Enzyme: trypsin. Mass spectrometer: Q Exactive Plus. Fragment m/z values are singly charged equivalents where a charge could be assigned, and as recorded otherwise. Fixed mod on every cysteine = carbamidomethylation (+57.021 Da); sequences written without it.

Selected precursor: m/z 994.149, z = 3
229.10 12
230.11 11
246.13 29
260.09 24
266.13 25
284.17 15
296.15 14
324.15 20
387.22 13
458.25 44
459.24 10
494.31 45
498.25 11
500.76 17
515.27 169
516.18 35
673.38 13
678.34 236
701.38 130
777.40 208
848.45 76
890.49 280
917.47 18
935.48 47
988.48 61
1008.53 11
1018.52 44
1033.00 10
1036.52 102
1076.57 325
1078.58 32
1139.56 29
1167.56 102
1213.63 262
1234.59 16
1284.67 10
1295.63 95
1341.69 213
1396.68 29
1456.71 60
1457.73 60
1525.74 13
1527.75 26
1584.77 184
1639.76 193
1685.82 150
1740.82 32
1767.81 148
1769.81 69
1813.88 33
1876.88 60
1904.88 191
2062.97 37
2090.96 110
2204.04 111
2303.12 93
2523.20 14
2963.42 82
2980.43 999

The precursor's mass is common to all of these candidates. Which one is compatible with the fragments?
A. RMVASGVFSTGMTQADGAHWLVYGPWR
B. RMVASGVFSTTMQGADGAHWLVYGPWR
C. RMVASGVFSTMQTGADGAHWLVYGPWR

Final answer: C, RMVASGVFSTMQTGADGAHWLVYGPWR.

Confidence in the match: 0.99
Annotated peaks: y4 = 515.27, y5 = 678.34, y6 = 777.40, y7 = 890.49, y8 = 1076.57, y9 = 1213.63, y10 = 1284.67, y11 = 1341.69, y12 = 1456.71, y13 = 1527.75, y14 = 1584.77, y15 = 1685.82, y16 = 1813.88, b3 = 387.22, b4 = 458.25, b7 = 701.38, b8 = 848.45, b9 = 935.48, b10 = 1036.52, b11 = 1167.56, b12 = 1295.63, b13 = 1396.68, b16 = 1639.76, b18 = 1767.81, b19 = 1904.88, b20 = 2090.96, b21 = 2204.04, b22 = 2303.12, b24 = 2523.20, y4-NH3 = 498.25, b9-H2O = 917.47, b10-H2O = 1018.52, a7 = 673.38, a10 = 1008.53, a19 = 1876.88, a20 = 2062.97, p-NH3+++ = 988.48, p = 2980.43, internal-QT = 230.11, internal-GAH = 266.13, internal-HW-CO = 296.15, internal-HW = 324.15